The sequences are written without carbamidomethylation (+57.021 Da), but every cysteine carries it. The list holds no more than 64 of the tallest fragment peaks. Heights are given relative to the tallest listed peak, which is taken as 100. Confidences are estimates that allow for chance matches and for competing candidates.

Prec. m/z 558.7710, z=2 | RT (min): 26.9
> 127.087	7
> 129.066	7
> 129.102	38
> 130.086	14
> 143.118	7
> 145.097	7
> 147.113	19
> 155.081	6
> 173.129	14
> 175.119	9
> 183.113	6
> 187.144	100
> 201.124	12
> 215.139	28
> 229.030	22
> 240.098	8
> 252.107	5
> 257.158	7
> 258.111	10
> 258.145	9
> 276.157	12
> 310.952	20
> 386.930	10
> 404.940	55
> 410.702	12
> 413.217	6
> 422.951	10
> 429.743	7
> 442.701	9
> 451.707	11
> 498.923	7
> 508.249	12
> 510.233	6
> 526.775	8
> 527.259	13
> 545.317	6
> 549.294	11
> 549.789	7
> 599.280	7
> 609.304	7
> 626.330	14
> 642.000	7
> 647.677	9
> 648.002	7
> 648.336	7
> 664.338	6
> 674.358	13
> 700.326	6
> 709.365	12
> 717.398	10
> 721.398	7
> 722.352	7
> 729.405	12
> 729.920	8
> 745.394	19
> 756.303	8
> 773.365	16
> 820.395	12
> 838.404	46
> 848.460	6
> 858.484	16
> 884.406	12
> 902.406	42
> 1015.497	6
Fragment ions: 147.113: y1, 276.157: y2, 413.217: y3, 527.259: y4, 626.330: y5, 773.365: y6, 902.406: y7, 451.707: y7++, 1015.497: y8, 508.249: y8++, 215.139: b2, 129.102: y1-H2O, 130.086: y1-NH3, 258.145: y2-H2O, 510.233: y4-NH3, 609.304: y5-NH3, 709.365: y6-CH4SO, 838.404: y7-CH4SO, 884.406: y7-H2O, 442.701: y7-H2O++, 187.144: a2, 526.775: prec-CH4SO++
Potential peptides:
- TLEM[Oxidation]VNHEK (confidence 0.99)
Calculated monoisotopic mass: 1115.5281 Da; Precursor error: -0.6 ppm; Explained intensity: 50%; From protein: Neurofilament medium polypeptide (NEFM, P07197); Protein positions: 160-168; Species: Homo sapiens; Precursor neutral mass: 1115.527 Da

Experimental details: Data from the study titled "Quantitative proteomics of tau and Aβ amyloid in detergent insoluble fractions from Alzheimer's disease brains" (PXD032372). In terms of species, the sample is from Homo sapiens. Recorded for this sample: material: frontal cortex; clinical group: Alzheimer's disease. Protease: trypsin. Spectra were recorded on Orbitrap Eclipse using HCD fragmentation.